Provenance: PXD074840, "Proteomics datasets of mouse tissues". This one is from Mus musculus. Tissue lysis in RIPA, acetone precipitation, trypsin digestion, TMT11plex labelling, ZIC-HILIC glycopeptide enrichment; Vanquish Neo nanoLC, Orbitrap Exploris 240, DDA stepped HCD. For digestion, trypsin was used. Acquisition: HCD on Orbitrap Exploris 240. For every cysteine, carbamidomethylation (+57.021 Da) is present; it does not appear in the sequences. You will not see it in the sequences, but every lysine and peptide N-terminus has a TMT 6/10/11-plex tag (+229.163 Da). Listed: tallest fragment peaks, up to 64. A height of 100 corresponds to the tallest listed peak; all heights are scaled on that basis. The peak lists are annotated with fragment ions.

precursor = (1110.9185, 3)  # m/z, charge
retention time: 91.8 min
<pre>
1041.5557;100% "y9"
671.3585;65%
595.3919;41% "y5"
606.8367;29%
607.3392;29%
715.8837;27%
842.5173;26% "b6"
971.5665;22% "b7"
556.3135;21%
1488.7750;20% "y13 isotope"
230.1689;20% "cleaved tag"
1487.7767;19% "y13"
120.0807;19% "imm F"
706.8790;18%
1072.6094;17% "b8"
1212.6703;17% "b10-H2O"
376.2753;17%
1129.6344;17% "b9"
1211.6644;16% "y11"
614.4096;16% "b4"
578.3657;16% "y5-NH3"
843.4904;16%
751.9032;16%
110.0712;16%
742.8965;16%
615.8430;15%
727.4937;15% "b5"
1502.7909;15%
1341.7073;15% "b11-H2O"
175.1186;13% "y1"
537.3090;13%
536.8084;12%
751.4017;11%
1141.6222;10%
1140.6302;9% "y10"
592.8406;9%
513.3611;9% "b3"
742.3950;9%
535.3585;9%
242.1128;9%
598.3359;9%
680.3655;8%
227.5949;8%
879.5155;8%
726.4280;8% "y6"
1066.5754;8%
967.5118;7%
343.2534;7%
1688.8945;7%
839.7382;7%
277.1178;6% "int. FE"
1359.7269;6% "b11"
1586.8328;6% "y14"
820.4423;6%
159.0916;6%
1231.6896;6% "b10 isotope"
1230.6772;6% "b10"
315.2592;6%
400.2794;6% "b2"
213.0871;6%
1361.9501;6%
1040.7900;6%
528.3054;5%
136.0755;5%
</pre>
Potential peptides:
1. AVLTIDETGTEAAAATVFEAVPMSMPPILR, probability 99%
Modifications: only the fixed ones; Molecular formula: C145[13C]4H245N34[15N]O46S2; Theoretical neutral mass: 3329.7454 Da; Matched intensity: 49%; Cleavages seen: 18 of 29; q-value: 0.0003; Protein's organism: Mus musculus; Order not shown by the fragments: A1-V2, A12-T16, F18-E19, P22-S24, P26-L29